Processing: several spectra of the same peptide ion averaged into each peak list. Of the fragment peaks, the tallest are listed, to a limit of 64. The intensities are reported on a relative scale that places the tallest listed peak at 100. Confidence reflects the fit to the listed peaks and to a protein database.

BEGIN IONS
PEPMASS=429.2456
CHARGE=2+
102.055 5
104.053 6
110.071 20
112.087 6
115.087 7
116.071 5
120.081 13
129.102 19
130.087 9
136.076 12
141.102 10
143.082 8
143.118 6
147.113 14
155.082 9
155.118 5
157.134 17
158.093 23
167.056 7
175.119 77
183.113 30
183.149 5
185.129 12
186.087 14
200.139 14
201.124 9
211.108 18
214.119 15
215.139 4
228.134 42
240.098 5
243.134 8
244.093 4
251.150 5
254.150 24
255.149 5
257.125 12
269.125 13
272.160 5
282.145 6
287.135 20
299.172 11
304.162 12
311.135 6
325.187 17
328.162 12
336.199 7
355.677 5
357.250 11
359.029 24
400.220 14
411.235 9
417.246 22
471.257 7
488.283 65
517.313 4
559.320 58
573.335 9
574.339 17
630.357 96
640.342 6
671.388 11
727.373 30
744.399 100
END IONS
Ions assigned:
102.055,Imm-E
112.087,Imm-R-NH3
115.087,internal AA-CO
143.082,internal AA
157.134,internal AL-CO
158.093,y1-NH3
175.119,y1
185.129,internal AL
186.087,internal NA
200.139,a2
211.108,b2-NH3
214.119,internal AAA
215.139,internal LE-CO
228.134,b2
243.134,internal LE
257.125,internal NAA
282.145,b3-NH3
287.135,y2-NH3
299.172,b3
304.162,y2
328.162,internal NAAA
400.220,y3-NH3
417.246,y3
471.257,y4-NH3
488.283,y4
559.320,y5
630.357,y6
727.373,y7-NH3
744.399,y7
Interpretation: INAAALER (0.99)
Cleavages seen: 7 of 7; Source protein: Lactaldehyde dehydrogenase (aldA, P25553); Position in protein: 329-336; Organism: Escherichia coli

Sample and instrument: Sample: Escherichia coli. Note that fragmentation was by HCD.